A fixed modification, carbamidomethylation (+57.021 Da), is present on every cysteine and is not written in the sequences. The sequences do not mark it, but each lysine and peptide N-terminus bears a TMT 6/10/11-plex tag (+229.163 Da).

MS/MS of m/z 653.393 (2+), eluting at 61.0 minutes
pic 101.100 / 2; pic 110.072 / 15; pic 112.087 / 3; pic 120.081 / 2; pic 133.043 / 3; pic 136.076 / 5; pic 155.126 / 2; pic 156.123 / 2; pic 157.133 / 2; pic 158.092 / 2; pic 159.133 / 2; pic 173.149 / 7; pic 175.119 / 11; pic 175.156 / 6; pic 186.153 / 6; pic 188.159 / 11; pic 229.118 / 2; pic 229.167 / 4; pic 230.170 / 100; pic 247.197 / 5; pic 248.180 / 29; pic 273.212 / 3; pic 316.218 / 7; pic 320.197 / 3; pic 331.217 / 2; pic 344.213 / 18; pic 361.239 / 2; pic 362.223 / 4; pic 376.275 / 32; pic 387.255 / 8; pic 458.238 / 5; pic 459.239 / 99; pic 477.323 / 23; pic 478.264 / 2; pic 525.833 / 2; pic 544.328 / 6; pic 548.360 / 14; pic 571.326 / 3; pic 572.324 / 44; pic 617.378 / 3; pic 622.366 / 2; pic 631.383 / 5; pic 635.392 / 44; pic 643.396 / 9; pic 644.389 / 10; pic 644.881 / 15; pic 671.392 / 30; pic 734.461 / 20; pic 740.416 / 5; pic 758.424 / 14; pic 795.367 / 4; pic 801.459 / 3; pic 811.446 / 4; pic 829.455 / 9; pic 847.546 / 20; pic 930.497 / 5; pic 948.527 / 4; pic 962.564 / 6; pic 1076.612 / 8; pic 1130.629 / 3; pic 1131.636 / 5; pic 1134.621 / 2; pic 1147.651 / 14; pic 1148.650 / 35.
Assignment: NDLVSATK
ID confidence: high
Modified residues: only the fixed ones; Monoisotopic mass: 1304.7706 Da; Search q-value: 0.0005; Organism: Bos taurus; Residues whose order the peaks leave open: none
Annotated peaks: 229.118 int DL | 230.170 whole tag | 316.218 a(1) | 344.213 b(1) | 376.275 y(1) | 459.239 b(2) | 477.323 y(2) | 544.328 a(3) | 548.360 y(3) | 572.324 b(3) | 617.378 y(4)-H2O | 635.392 y(4) | 643.396 a(4) | 644.389 precursor-H2O^2 | 644.881 precursor-NH3^2 | 671.392 b(4) | 734.461 y(5) | 740.416 b(5)-H2O | 758.424 b(5) | 811.446 b(6)-H2O | 829.455 b(6) | 847.546 y(6) | 962.564 y(7)

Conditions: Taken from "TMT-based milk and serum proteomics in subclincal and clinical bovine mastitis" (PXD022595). The sample comes from Bos taurus. Recorded for this sample: material: serum. Protease used: trypsin. The data come from Q Exactive.